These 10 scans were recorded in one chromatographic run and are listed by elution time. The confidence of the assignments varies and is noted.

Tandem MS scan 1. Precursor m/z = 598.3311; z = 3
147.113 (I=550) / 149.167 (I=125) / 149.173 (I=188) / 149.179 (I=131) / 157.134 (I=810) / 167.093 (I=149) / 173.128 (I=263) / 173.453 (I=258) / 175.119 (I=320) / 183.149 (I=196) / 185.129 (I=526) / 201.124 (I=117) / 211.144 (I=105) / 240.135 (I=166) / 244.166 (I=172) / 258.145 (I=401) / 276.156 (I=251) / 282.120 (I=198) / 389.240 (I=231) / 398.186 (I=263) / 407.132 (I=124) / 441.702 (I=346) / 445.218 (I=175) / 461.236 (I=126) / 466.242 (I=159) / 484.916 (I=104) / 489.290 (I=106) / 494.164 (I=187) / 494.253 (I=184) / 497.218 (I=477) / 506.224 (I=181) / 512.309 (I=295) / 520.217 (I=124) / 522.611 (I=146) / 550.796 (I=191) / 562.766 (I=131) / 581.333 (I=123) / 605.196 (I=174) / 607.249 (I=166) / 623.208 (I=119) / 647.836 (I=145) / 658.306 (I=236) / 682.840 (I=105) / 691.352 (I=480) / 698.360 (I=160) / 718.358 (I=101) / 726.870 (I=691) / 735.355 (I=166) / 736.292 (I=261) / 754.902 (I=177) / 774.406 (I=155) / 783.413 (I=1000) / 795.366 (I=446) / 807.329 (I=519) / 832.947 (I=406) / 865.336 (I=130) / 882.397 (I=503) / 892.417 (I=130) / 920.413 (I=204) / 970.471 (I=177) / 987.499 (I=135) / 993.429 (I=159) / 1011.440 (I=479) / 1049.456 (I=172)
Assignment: KVIASH[Carbamidomethyl]IGTNPETGRR
P(correct): 90%
Calculated mass: 1791.9704 Da | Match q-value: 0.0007
Peaks accounted for:
- y14²⁺, 783.413
- y13²⁺, 726.870
- y12²⁺, 691.352
- y15²⁺, 832.947
- y1, 175.119
- y10²⁺, 550.796
- y9²⁺, 494.253
- y9-NH3, 970.471
- y6-NH3, 698.360
- internal-IASH[Carbamidomethyl], 466.242
- y14-H2O²⁺, 774.406
- y14³⁺, 522.611
- y11²⁺, 647.836
- y9, 987.499
- y4, 489.290
- b2-NH3, 211.144
- y12-NH3²⁺, 682.840
- y13³⁺, 484.916
- y13-NH3²⁺, 718.358

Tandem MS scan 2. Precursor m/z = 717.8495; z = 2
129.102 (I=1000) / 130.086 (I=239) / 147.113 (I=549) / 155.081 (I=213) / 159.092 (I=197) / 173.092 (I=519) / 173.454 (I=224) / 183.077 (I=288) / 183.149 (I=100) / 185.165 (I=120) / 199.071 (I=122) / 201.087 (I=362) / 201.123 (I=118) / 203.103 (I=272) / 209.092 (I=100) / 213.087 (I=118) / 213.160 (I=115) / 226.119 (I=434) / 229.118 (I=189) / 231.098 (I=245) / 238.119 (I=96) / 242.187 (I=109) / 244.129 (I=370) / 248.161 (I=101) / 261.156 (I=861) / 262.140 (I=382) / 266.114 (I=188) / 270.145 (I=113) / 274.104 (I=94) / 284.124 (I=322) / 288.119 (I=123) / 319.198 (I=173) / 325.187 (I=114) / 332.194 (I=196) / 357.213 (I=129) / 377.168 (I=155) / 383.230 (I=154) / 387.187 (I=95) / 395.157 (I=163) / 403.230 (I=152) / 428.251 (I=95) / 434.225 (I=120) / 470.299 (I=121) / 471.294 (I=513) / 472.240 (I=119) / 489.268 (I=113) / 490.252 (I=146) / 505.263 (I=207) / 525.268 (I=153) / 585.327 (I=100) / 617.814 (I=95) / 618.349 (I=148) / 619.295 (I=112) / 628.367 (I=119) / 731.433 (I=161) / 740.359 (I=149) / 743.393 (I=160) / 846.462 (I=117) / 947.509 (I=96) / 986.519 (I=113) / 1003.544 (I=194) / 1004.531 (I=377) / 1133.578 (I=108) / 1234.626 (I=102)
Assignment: EATEGTDLKLDN[Deamidated]K
P(correct): 98%
Calculated mass: 1433.6886 Da | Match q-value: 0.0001
Peaks accounted for:
- y1-H2O, 129.102
- y1, 147.113
- a2, 173.092
- y2, 262.140
- y9, 1004.531
- y2-H2O, 244.129
- b2, 201.087
- b3-H2O, 284.124
- b2-H2O, 183.077
- y1-NH3, 130.086
- y6, 731.433
- y3, 377.168
- y5, 618.349
- y4, 490.252
- y6-H2O²⁺, 357.213
- internal-TEG, 288.119
- internal-DLKL, 470.299
- y4-H2O, 472.240
- y7, 846.462
- y9-H2O, 986.519
- y10, 1133.578
- y11, 1234.626
- y8, 947.509
- y11²⁺, 617.814
- internal-GTDL, 387.187
- internal-GTD, 274.104

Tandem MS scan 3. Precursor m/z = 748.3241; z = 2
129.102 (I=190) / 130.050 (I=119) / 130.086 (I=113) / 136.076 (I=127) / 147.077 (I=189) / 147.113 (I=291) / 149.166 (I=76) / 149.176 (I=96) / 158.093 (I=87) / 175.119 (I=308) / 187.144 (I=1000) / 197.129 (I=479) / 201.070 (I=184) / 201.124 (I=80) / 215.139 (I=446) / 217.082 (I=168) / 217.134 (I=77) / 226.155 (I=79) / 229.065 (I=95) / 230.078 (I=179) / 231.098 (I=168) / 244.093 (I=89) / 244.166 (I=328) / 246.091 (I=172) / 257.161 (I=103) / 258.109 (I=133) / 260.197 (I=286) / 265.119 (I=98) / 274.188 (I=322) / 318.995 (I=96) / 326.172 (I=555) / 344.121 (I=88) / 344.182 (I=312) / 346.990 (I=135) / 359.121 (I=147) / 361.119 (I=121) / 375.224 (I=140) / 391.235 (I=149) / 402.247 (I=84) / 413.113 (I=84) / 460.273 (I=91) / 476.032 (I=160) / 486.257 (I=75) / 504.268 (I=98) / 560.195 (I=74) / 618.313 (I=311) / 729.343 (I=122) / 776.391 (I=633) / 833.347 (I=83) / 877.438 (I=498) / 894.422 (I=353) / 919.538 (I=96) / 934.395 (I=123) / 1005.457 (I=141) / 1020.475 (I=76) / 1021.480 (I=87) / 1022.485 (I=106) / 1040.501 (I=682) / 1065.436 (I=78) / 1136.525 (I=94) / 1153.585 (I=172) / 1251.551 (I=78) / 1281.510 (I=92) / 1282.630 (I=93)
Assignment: TLSEMTNN[Deamidated]NDMPK
P(correct): 35%
Lower-ranked matches: TLSEMTN[Deamidated]NNDMPK (prob. 35%); TLSEMTNNN[Deamidated]DMPK (prob. 30%)
Peaks accounted for under the best match:
- a2, 187.144
- b2-H2O, 197.129
- b2, 215.139
- y2, 244.166
- y1, 147.113
- y1-H2O, 129.102
- y8, 934.395
- internal-NDM, 361.119
- y1-NH3, 130.086
- y11, 1281.510
- internal-NN[Deamidated]N, 344.121
- y7, 833.347
- y2-H2O, 226.155
- y9, 1065.436

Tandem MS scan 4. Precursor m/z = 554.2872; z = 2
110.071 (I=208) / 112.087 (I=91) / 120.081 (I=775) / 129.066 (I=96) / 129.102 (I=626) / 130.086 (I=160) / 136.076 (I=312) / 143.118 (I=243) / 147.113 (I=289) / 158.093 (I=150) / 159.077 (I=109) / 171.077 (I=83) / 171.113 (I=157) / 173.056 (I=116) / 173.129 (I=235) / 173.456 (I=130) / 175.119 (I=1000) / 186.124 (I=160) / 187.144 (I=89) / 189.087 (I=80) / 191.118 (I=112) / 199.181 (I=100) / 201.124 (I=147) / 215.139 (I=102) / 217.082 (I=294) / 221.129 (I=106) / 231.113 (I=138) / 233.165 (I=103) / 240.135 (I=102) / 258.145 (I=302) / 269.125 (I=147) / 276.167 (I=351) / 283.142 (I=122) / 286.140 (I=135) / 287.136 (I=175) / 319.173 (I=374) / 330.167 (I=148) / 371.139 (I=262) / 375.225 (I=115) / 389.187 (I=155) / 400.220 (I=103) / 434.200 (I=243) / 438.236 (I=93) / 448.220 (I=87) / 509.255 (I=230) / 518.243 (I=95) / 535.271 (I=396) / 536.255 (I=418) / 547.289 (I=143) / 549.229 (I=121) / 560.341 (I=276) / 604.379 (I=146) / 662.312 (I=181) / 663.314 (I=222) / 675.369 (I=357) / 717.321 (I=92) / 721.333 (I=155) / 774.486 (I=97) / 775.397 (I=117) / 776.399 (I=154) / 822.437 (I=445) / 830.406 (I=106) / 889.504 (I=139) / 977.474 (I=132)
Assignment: KFLYYDTR as its M+2 isotope
P(correct): 90%
Calculated mass: 1104.5604 Da | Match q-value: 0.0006
Peaks accounted for:
- y1, 175.119
- imm(F), 120.081
- b2, 276.167
- imm(Y), 136.076
- y1-NH3, 158.093
- y7, 977.474
- b6, 830.406
- y5, 717.321
- imm(R-NH3), 112.087

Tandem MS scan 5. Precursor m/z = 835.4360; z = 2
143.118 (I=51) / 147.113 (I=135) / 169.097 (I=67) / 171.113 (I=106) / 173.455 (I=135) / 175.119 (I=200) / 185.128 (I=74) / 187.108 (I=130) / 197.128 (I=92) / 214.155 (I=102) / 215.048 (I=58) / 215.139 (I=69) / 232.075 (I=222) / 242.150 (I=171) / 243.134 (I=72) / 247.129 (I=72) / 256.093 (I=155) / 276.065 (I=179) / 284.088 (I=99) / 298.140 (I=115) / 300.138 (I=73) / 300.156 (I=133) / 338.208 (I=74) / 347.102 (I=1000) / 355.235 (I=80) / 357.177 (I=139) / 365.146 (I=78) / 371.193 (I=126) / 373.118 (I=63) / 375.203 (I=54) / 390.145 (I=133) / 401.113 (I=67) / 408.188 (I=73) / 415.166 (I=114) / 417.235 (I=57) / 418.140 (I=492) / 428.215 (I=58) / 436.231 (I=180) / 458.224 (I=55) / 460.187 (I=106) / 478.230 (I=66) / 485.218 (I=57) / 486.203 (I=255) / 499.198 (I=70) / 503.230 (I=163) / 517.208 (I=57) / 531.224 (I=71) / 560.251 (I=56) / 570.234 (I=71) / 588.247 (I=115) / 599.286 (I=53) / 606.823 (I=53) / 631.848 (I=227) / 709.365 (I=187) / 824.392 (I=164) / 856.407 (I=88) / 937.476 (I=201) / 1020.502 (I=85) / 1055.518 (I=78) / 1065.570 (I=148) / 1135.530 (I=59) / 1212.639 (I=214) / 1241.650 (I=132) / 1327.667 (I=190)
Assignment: DVKN[Deamidated]FKLDAAQTYR
P(correct): 99%
Calculated mass: 1668.8471 Da | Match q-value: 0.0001
Peaks accounted for:
- y10, 1212.639
- y8, 937.476
- y1, 175.119
- y11, 1327.667
- y6, 709.365
- y7, 824.392
- y9, 1065.570
- a2, 187.108
- b4, 458.224
- y10²⁺, 606.823

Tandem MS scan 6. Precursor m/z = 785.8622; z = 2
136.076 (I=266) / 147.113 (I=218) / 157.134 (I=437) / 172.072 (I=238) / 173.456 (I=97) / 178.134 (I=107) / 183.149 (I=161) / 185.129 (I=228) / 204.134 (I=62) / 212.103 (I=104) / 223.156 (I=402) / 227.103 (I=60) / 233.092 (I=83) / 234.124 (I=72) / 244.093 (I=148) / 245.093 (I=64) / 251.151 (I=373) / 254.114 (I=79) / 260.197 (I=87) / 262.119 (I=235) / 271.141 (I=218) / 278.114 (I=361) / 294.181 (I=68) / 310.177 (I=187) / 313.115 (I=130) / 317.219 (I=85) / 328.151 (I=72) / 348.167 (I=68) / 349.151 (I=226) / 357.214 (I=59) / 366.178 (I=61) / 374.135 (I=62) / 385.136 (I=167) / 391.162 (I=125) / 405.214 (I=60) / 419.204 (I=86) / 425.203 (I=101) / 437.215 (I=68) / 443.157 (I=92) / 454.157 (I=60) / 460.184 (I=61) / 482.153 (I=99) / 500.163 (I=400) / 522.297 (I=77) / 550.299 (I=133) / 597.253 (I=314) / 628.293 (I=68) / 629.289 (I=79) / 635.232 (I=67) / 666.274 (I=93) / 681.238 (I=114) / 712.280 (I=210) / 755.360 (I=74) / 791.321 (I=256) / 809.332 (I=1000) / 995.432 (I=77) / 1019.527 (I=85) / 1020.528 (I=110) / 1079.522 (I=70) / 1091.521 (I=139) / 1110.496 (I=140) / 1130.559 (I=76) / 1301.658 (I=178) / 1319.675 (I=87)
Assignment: AIFNESVPN[Deamidated]GDDYK as its M+1 isotope
P(correct): 50%
Peaks accounted for:
- y7, 809.332
- a2, 157.134
- internal-PN[Deamidated]GDD, 500.163
- y5, 597.253
- imm(Y), 136.076
- y7-H2O, 791.321
- b2, 185.129
- y1, 147.113
- y6, 712.280
- y2, 310.177
- internal-PN[Deamidated]GD, 385.136
- internal-FNE, 391.162
- y3, 425.203
- y9, 995.432

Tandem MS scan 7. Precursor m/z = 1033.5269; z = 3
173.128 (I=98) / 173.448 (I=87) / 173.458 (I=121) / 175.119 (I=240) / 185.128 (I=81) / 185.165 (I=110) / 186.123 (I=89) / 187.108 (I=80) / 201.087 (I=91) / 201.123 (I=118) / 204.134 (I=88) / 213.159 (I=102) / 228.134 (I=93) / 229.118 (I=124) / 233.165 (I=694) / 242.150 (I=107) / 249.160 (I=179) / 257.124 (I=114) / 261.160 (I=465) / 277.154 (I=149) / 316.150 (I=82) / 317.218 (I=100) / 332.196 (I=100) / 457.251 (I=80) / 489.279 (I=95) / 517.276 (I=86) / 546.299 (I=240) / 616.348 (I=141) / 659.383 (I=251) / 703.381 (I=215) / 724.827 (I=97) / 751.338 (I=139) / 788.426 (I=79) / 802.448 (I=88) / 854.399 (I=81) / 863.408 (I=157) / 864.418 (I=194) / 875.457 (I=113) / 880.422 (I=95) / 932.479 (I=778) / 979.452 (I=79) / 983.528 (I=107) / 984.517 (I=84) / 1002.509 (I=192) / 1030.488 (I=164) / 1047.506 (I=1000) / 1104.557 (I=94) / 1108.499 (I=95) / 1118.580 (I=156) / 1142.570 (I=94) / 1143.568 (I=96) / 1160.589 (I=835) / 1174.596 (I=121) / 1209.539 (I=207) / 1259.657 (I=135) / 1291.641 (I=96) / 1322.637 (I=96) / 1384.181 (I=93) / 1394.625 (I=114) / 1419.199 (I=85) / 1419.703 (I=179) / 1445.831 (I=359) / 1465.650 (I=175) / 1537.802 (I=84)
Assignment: FLAGQTEDIRTNTYDLVLN[Deamidated]GSEIGGGSIR as its M+1 isotope
P(correct): 90%
Calculated mass: 3096.5364 Da
Peaks accounted for:
- y11, 1047.506
- y12, 1160.589
- y10, 932.479
- a2, 233.165
- b2, 261.160
- y7, 659.383
- y1, 175.119
- y6, 546.299
- y27²⁺+i, 1419.703
- y11-NH3, 1030.488
- b15²⁺, 863.408
- y21²⁺, 1118.580
- y13, 1259.657
- internal-DI, 229.118
- internal-SI, 201.123
- internal-AGQ, 257.124
- y9, 875.457
- internal-LV-CO, 185.165
- internal-LAG, 242.150
- internal-LV, 213.159
- b3, 332.196
- internal-SI-CO, 173.128
- y12-NH3, 1143.568
- y5, 489.279
- y12-H2O, 1142.570
- internal-IGG, 228.134
- b5, 517.276
- y27²⁺, 1419.199
- b15-H2O²⁺, 854.399
- internal-LA, 185.128
- y8, 788.426

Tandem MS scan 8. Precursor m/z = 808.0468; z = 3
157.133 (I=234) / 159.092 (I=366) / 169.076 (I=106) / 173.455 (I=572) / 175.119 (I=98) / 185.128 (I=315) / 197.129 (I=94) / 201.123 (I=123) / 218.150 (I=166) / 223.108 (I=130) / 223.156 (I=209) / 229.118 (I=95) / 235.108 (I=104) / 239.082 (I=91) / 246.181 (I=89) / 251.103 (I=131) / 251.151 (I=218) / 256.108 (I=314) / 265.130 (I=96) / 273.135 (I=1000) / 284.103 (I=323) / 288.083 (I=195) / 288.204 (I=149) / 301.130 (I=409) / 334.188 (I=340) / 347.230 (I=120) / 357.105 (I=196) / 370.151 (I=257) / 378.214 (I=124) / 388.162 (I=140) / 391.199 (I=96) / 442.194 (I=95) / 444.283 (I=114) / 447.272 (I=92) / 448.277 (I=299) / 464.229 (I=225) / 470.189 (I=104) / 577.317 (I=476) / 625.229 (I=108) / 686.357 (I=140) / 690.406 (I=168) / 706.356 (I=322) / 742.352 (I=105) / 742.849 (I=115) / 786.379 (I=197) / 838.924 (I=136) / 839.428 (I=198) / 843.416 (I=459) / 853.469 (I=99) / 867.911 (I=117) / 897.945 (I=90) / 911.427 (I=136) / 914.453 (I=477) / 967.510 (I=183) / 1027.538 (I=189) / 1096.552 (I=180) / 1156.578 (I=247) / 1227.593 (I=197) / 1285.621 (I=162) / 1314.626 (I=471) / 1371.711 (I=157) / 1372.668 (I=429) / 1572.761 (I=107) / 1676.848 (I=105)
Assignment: LN[Deamidated]GDSLSYAQSEELAHEISMAR
P(correct): 65%
Lower-ranked matches: IN[Deamidated]GDSLSYAQSEELAHELSMAR (prob. 30%)
Peaks accounted for under the best match:
- y8, 914.453
- y5, 577.317
- y7, 843.416
- y6, 706.356
- y10, 1156.578
- y4, 464.229
- y14²⁺, 786.379
- internal-N[Deamidated]GD, 288.083
- y9, 1027.538
- y11, 1285.621
- y16²⁺, 911.427
- a2, 201.123
- y15²⁺, 867.911
- y13-NH3²⁺+i, 742.849
- y13-NH3²⁺, 742.352
- b5-H2O, 470.189
- y1, 175.119
- b2, 229.118

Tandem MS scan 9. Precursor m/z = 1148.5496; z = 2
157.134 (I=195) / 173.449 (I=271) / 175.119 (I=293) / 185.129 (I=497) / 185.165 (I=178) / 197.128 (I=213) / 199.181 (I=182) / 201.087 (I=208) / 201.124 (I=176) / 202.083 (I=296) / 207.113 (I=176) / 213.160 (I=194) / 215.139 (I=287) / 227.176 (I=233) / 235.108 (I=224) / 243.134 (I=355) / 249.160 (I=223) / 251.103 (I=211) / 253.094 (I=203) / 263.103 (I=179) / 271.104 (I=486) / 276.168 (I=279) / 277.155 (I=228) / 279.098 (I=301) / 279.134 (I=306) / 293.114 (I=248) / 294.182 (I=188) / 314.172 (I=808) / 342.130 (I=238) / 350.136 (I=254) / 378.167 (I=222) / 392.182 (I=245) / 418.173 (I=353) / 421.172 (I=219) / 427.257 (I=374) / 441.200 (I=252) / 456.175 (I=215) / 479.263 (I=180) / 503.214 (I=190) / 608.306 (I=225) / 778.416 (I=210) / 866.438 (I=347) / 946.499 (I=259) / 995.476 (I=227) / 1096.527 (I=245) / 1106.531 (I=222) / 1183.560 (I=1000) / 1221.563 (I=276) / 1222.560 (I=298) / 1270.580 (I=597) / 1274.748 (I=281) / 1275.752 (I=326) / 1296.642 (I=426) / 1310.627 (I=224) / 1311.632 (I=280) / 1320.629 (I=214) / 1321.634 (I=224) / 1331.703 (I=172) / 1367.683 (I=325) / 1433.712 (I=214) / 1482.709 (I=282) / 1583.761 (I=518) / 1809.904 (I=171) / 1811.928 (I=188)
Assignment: NSSFYLTDAISTESFINETR as its M+1 isotope
P(correct): 99%
Calculated mass: 2294.0703 Da | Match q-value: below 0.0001
Peaks accounted for:
- y10, 1183.560
- y14, 1583.761
- b3-H2O, 271.104
- y11, 1296.642
- b4-H2O, 418.173
- y7, 866.438
- y12, 1367.683
- b2, 202.083
- y1, 175.119
- y13, 1482.709
- y2, 276.168
- y9, 1096.527
- y8, 995.476

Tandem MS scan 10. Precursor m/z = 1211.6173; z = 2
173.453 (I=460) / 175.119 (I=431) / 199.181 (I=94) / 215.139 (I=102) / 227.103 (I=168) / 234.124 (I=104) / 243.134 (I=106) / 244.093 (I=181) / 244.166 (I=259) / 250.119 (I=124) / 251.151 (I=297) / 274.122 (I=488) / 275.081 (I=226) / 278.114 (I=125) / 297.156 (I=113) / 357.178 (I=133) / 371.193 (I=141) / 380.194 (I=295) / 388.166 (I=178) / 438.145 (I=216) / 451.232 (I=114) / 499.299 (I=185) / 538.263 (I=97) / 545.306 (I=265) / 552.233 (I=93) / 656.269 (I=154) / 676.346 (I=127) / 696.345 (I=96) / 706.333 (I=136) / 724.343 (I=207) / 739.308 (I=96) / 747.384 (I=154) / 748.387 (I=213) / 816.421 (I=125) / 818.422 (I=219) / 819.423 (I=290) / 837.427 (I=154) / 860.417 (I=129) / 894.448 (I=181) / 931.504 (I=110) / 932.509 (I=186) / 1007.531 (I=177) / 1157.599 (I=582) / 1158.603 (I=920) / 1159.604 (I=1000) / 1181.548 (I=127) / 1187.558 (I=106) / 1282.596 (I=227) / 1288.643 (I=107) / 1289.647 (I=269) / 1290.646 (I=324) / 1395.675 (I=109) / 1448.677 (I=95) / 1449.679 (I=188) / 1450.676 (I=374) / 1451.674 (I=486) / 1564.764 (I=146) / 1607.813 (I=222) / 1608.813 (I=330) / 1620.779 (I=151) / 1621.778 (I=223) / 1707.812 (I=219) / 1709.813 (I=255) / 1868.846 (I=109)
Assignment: IHEASWIGLPEGAWDTITTVPK as its M+1 isotope
P(correct): 90%
Calculated mass: 2420.2376 Da | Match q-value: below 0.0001
Peaks accounted for:
- b12, 1290.646
- b2, 251.151
- b3, 380.194
- b7-H2O, 819.423
- y2, 244.166
- b6, 724.343
- b8, 894.448
- b9, 1007.531
- b7, 837.427
- b6-H2O, 706.333
- b4, 451.232
- b5, 538.263
- a6, 696.345

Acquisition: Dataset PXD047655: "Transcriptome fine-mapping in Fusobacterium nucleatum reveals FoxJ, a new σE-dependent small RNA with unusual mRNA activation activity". Organism: Fusobacterium nucleatum subsp. nucleatum ATCC 23726. Sample conditions: strain: ATCC 23726; material: cells; genome: NZ_CP028109.1. The proteins were cleaved with trypsin. The spectra come from Orbitrap Fusion, and fragmentation was by HCD.